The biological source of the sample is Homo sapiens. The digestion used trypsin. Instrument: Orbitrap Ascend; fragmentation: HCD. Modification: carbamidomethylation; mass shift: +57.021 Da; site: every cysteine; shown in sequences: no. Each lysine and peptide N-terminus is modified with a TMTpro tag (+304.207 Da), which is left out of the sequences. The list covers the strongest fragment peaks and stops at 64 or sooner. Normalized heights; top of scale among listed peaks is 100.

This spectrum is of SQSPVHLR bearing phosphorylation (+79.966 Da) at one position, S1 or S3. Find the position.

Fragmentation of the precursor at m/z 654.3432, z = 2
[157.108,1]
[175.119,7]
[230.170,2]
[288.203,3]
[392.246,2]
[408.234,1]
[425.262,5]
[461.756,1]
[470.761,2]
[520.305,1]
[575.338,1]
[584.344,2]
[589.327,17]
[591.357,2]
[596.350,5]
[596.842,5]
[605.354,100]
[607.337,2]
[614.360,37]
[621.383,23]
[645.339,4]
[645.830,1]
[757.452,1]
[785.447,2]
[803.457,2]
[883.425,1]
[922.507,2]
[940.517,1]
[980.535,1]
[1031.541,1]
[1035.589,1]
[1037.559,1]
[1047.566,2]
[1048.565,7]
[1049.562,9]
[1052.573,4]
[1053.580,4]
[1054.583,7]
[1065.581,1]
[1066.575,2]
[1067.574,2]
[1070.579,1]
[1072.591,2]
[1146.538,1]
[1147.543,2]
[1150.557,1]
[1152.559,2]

Site assignment: S3 (SQS[+79.9663]PVHLR). Putting the modification on S3 matches b1 at 392.246 and b2 at 520.305; putting it on S1 does not.

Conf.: 99%
Peak assignments: [(175.119, "y1"), (288.203, "y2"), (425.262, "y3"), (621.383, "y5"), (392.246, "b1"), (520.305, "b2"), (883.425, "b5"), (157.108, "y1-H2O"), (408.234, "y3-NH3"), (589.327, "b3-H3PO4"), (785.447, "b5-H3PO4"), (922.507, "b6-H3PO4"), (461.756, "b6-H3PO4^2"), (1035.589, "b7-H3PO4"), (605.354, "precursor-H3PO4^2"), (645.339, "precursor-H2O^2"), (645.830, "precursor-NH3^2")]